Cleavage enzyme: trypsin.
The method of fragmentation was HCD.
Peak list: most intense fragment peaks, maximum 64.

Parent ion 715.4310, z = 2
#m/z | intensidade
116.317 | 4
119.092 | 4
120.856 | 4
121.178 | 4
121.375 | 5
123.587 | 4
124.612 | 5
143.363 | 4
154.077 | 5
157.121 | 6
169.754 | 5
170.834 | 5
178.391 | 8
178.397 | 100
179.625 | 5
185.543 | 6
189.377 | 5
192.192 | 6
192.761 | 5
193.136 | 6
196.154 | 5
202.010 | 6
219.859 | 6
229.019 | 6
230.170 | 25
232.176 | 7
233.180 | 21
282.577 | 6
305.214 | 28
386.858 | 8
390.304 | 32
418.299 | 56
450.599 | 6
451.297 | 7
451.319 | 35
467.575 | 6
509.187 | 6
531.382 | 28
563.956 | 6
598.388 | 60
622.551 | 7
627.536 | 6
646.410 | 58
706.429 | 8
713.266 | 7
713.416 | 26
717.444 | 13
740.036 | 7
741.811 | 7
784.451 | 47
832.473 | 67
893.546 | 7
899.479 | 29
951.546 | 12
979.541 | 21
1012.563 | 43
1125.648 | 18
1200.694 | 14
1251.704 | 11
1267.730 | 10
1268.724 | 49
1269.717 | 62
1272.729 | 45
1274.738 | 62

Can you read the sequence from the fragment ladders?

The precursor has m/z 715.4310 and charge 2+, which gives a neutral mass of 1428.847 Da.

Series: y; read from: C-terminus; start: water plus a proton (19.018):
y1 451.319: +432.301 = K(+304.21)
y2 598.388: +147.069 = F
y3 713.416: +115.028 = D
y4 784.451: +71.035 = A
y5 899.479: +115.028 = D
y6 1012.563: +113.084 = L/I
Remainder from the last y ion to MH+: 417.29 = L/I with the terminal +304.21

b ions read from the N-terminal end; the starting point is a proton (1.007):
b1 418.299: +417.292 = L/I with the terminal +304.21
b2 531.382: +113.083 = L/I
b3 646.410: +115.028 = D
b4 717.444: +71.034 = A
b5 832.473: +115.029 = D
b6 979.541: +147.068 = F
End of the b ladder to MH+ - H2O: 432.30 = K(+304.21)

The assignment is (tmtpro)-LIDADFK(tmtpro), and calculation gives its mass as 1428.847 Da. The masses do not tell L from I, so that choice is not read from the ladders.

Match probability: 99%
Explained peaks:
832.473: b5+
598.388: y2+
646.410: b3+
418.299: b1+
784.451: y4+
1012.563: y6+
451.319: y1+
390.304: a1+
899.479: y5+
531.382: b2+
305.214: intact tag
713.416: y3+
979.541: b6+
717.444: b4+
951.546: a6+
706.429: parent-H2O++